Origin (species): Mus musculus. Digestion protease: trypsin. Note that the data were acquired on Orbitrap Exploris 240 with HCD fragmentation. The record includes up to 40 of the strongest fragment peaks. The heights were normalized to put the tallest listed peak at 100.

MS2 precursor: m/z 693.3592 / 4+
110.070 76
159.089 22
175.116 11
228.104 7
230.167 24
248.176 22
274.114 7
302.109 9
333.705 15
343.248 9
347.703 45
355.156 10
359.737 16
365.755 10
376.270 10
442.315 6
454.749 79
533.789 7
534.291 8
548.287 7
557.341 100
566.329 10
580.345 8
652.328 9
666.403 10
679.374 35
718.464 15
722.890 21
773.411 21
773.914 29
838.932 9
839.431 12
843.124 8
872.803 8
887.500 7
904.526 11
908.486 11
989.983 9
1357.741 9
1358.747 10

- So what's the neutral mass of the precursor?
  The neutral mass is 2769.408 Da, from (m/z − 1.00728) × 4.

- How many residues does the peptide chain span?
  Number of residues: 20.

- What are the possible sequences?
  [TMT6plex]-IVDHVDWMTSPEQVADSVK[TMT6plex]R
How sure: 99%

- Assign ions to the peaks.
  * 110.070 = H immonium
* 159.089 = W immonium
* 175.116 = y1
* 230.167 = intact tag
* 274.114 = internal-DW-CO
* 302.109 = internal-DW
* 343.248 = b1
* 347.703 = b4^2
* 355.156 = internal-PEQ
* 359.737 = y4^2
* 442.315 = b2
* 454.749 = b6^2
* 557.341 = b3
* 566.329 = y8^2
* 679.374 = y10^2
* 718.464 = y4
* 722.890 = y11^2
* 773.411 = y12^2
* 773.914 = y12^2 isotope
* 838.932 = y13^2
* 839.431 = y13^2 isotope
* 887.500 = y6-NH3
* 904.526 = y6
* 908.486 = b6
* 1357.741 = y10
* 1358.747 = y10 isotope

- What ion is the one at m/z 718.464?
  The ion observed at m/z 718.464 is y4. It represents the last 4 residues (SVKR), charge 1+.

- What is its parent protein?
  Sorting nexin-13 (Snx13, Q6PHS6), residues 817 to 836.